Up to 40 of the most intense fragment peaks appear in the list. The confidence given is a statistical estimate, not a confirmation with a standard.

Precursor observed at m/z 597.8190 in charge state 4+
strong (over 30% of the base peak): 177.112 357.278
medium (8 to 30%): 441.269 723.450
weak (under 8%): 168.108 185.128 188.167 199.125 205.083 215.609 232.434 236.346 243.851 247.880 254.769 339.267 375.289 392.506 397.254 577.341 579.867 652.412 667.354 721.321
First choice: ALEDNDDPNRIADLIAAALHLK [low, 60%] or none of these [low, 40%]
Measured neutral mass: 2387.247 Da
Interpreted peaks:
| m/z | ion |
|---|---|
| 397.254 | y(3) +HLK |
| 652.412 | y(6) +AAL |
| 723.450 | y(7) +A |
| 185.128 | b(2) +AL |

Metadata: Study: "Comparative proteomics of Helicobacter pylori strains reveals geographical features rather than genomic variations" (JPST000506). Conditions of this sample: organism: Helicobacter pylori. Proteolytic enzyme: trypsin.